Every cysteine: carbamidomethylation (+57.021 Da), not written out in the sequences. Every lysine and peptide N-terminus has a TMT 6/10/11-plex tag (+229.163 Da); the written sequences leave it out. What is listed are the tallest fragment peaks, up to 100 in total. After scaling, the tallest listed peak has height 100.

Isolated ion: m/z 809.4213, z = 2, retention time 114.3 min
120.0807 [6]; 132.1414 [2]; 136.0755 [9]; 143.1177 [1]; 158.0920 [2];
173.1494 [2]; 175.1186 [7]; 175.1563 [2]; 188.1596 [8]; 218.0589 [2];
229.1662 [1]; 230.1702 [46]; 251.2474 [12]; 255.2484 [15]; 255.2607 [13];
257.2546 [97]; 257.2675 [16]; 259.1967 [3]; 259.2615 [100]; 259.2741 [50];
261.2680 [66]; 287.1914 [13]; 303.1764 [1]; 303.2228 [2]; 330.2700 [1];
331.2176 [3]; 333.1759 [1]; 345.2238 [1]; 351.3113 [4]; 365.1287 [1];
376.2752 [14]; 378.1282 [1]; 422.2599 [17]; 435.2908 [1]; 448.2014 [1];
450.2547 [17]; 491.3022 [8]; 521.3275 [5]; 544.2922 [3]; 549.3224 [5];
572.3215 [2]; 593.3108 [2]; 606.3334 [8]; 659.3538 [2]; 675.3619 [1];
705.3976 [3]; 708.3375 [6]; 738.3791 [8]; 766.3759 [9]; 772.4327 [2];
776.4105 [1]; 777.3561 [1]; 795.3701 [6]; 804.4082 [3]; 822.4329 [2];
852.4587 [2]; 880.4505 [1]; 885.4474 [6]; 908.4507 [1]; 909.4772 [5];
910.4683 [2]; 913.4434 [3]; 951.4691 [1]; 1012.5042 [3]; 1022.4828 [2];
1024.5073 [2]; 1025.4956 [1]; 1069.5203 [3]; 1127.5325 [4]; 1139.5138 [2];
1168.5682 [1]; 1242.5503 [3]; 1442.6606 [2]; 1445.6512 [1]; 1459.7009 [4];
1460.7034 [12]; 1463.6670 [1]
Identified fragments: whole tag = 230.1702, b(2) = 450.2547, a(2) = 422.2599, y(1) = 376.2752, b(1) = 287.1914, Imm-Y = 136.0755, b(5) = 766.3759, y(2) = 491.3022, a(5) = 738.3791, a(6) = 885.4474, Imm-F = 120.0807, a(3) = 521.3275, b(3) = 549.3224, b(8) = 1127.5325, y(7) = 1069.5203, a(1) = 259.1967, b(7) = 1012.5042, b(9) = 1242.5503, y(4) = 705.3976, b(6) = 913.4434, y(5) = 852.4587, internal-GCF = 365.1287
Match: GYVGCFVDDK (0.99)
PTMs: only the fixed ones
Chemical formula: C67[13C]8H114N14[15N]2O21S
Theoretical neutral mass: 1616.8274 Da
Matched intensity: 28%

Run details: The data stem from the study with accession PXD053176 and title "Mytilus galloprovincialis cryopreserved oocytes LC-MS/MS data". Origin (species): Mytilus galloprovincialis. The sample: material: oocytes; multiplexed conditions: seawater control, DMSO 1.5 M, ethylene glycol 1.5 M, each cryoprotectant with flash freezing or monitored slow freezing; fraction: 3. Proteins were proteolysed with trypsin. The data come from LTQ Orbitrap Elite.